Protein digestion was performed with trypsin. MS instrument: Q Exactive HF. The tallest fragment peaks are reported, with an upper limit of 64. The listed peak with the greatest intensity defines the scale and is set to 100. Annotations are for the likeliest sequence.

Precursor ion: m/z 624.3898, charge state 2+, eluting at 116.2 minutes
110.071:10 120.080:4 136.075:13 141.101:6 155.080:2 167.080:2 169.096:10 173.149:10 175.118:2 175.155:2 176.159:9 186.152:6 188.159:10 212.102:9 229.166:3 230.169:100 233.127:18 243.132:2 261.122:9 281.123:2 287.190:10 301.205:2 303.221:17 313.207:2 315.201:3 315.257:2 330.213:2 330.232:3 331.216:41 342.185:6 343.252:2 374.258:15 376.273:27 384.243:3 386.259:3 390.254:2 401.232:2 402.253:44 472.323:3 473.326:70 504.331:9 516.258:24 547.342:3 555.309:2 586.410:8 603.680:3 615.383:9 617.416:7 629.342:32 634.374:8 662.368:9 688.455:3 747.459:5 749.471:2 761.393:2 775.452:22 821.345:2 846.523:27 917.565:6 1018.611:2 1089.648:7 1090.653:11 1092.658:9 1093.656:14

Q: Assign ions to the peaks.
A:
230.169 → intact tag
473.326 → y2
402.253 → b2
331.216 → b1
376.273 → y1
846.523 → y5
775.452 → b5
233.127 → internal-PY-CO
303.221 → a1
374.258 → a2
136.075 → immonium Y
169.096 → internal-AP
662.368 → b4
615.383 → parent-H2O^2+
261.122 → internal-PY
634.374 → a4
586.410 → y3
141.101 → internal-AP-CO
917.565 → y6
747.459 → a5
384.243 → b2-H2O
749.471 → y4

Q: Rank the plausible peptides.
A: [TMT6plex]-TAPYLPK[TMT6plex], probability 99%

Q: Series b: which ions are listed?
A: b1, b2, b4 and b5.